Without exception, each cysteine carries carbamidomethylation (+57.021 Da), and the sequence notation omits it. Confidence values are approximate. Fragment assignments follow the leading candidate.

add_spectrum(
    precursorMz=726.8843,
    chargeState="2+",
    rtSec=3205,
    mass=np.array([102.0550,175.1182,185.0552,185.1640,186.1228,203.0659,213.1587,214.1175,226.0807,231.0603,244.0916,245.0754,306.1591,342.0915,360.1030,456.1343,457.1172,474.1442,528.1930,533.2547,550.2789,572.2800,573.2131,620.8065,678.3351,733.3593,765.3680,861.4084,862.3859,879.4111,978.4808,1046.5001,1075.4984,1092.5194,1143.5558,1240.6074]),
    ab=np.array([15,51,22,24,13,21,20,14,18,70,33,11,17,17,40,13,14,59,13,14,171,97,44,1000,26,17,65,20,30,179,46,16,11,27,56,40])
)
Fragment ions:
175.1182: y1
733.3593: y6
1046.5001: y9
1143.5558: y10
572.2800: y10(2+)
1240.6074: y11
620.8065: y11(2+)
213.1587: b2
185.1640: a2
102.0550: immonium E
First choice: VLPPGQQGEVCIR
Confidence: 0.99
Chemical formula: C62H105N19O19S; Error: -1.0 ppm; Matched intensity: 57%; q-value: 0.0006; Protein: 2-hydroxyacyl-CoA lyase (AXG93_3114s1020, A0A176W849); Residues: 359-371; Organism: Marchantia polymorpha; Neutral mass: 1451.754 Da
Likely co-fragmented peptide: DDENVNSQPFMR (2+), giving b2 231.0603, y2 306.1591, b3 360.1030, b4 474.1442, y4 550.2789, b5 573.2131, y5 678.3351, y6 765.3680, y7 879.4111, y8 978.4808, y9 1092.5194

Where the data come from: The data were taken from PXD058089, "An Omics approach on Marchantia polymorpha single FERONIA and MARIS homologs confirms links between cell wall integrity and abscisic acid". The sample was prepared from Marchantia polymorpha. Recorded for this sample: run type: fraction series; material: thallus with rhizoids; pooled conditions: Tak-1, Tak-2, Mpfer-1, Mpmri-1; extract: strong cation exchange fractionation; fraction: SCX fraction 6. The proteins had been digested by trypsin. Instrument: Q Exactive Plus, HCD.